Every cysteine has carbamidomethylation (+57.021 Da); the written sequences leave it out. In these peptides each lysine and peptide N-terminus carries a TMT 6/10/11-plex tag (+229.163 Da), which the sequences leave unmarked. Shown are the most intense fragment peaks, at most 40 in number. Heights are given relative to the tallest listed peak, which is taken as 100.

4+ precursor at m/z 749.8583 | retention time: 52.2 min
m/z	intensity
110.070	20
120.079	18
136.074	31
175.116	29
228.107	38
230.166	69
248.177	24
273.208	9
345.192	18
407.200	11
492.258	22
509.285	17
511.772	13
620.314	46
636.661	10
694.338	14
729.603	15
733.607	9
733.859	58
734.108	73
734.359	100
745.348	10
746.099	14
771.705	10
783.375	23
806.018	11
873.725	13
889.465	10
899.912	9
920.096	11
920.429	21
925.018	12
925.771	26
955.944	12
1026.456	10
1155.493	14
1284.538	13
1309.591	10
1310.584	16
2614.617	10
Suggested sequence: DFQYNEEEM[+15.9949]KADKEEMTR 99%
Modifications: oxidation on M9 | Molecular formula: C119[13C]12H205N28[15N]3O44S2 | Precursor error: -15.7 ppm | Matched intensity: 61% | Backbone bonds with an ion: 10 of 17 | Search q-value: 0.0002 | Order not fixed by the main ion series: N5-E6, M9-D12, K13-E15, M16-T17
Peaks accounted for: Imm-F (120.079), Imm-Y (136.074), y1 (175.116), intact tag (230.166), b1 (345.192), y3 (407.200), b2 (492.258), y6++ (511.772), b3 (620.314), precursor-CH4SO++++ (733.859), precursor-CH4SO++++ M+1 (734.108), precursor-CH4SO++++ M+2 (734.359), b4 (783.375), b6 (1026.456), b7 (1155.493), b8 (1284.538)

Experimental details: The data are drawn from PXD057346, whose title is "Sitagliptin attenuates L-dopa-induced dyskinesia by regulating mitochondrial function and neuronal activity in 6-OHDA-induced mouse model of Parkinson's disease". The sample derives from Mus musculus. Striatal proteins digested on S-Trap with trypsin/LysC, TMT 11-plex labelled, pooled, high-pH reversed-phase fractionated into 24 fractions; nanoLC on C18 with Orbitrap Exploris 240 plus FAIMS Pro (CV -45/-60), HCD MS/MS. Experimental condition: run type: fraction series; material: striatum; mixed conditions: vehicle + L-dopa and sitagliptin + L-dopa; fraction: fraction 05. Cleaved with trypsin. The peptide ions were fragmented by HCD; the mass spectrometer was Orbitrap Exploris 240.